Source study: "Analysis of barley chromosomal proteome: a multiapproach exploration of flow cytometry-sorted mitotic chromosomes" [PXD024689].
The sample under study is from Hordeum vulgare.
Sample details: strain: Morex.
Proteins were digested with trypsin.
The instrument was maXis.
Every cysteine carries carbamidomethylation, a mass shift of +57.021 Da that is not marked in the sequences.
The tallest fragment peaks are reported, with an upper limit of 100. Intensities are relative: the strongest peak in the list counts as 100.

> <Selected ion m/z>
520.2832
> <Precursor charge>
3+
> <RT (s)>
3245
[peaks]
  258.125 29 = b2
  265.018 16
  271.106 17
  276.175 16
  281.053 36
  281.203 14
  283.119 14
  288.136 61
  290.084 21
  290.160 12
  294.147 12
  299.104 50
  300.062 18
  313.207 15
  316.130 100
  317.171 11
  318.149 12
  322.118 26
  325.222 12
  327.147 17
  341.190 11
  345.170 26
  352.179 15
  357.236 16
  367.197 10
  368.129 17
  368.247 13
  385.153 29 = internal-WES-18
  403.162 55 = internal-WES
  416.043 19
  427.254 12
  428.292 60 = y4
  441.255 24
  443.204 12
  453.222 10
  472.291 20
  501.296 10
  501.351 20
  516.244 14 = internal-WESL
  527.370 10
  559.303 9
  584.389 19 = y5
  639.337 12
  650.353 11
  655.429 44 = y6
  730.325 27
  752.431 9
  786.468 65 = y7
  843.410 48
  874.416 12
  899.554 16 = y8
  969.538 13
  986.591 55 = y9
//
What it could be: {"AWWESLMARPAIK": "99%"}
Modifications: none | Calculated mass: 1557.8126 Da | Intensity explained: 31% | Bond coverage: 7 of 12 | Protein match: glutathione transferase (GST6, Q8VWW3)